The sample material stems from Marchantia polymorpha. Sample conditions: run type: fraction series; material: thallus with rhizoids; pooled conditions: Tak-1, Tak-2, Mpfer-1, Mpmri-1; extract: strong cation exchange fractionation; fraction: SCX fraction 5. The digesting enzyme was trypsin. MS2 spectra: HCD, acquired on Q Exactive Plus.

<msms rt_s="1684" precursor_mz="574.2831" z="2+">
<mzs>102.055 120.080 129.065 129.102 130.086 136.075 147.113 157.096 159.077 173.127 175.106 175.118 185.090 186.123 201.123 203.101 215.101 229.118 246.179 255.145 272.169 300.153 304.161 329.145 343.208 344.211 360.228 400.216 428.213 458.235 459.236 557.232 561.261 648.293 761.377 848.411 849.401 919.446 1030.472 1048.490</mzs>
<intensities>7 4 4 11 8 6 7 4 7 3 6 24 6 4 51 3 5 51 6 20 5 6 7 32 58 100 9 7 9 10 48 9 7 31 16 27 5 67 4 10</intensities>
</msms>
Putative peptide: VEASLSQEER (0.99)
Mods: none
Elemental formula: C46H78N14O20
Theoretical neutral mass: 1146.5517 Da
Explained intensity: 45%
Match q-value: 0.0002
Order not fixed by the main ion series: Q7-E8
Peak annotations: [(175.12, "y1"), (304.16, "y2"), (561.26, "y4"), (648.29, "y5"), (761.38, "y6"), (848.41, "y7"), (919.45, "y8"), (1048.49, "y9"), (229.12, "b2"), (300.15, "b3"), (1030.47, "y9-H2O"), (201.12, "a2"), (159.08, "internal-AS"), (102.06, "E immonium")]